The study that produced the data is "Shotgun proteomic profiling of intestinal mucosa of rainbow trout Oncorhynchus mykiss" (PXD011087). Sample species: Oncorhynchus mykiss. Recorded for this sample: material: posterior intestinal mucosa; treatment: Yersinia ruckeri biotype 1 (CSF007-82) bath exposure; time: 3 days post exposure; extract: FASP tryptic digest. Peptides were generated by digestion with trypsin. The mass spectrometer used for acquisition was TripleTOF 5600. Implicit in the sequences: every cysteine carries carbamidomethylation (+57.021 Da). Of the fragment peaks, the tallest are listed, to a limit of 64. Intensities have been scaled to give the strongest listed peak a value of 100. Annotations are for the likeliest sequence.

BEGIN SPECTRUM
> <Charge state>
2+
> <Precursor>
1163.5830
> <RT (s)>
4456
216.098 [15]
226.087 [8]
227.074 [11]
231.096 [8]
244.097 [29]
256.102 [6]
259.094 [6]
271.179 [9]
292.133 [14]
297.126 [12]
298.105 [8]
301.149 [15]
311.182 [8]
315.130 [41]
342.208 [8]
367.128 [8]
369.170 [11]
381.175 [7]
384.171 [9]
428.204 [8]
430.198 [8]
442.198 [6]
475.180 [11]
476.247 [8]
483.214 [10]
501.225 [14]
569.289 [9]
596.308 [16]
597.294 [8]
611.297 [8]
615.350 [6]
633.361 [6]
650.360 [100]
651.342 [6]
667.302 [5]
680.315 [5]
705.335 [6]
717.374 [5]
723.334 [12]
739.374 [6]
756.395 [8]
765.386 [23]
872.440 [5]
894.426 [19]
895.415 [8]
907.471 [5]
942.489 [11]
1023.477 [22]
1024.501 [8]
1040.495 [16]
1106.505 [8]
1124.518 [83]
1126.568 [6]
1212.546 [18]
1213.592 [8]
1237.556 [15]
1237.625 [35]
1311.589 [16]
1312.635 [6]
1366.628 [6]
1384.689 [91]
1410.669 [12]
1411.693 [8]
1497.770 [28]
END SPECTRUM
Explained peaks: 650.360 y5+, 765.386 y6+, 894.426 y7+, 1023.477 y8+, 1124.518 y9+, 1237.625 y10+, 1384.689 y11+, 1497.770 y12+, 301.149 b3+, 430.198 b4+, 501.225 b5+, 942.489 b9+, 271.179 y2-NH3+, 342.208 y3-NH3+, 1106.505 y9-H2O+, 483.214 b5-H2O+, 596.308 b6-H2O+, 597.294 b6-NH3+, 216.098 int. TN, 231.096 int. TE, 259.094 int. EE, 315.130 int. NEA, 476.247 int. TNLF
Possible identities: {"SVNEALTNLFITEEDYQALR": "99%"}
Molecular formula: C102H160N26O36
Calculated monoisotopic mass: 2325.1489 Da
Mass error: +1.1 ppm
Intensity explained: 61%
Bonds covered: 11 of 19
Neutral mass: 2325.151 Da
Order not fixed by the main ion series: S1-N3, L6-N8, Y16-R20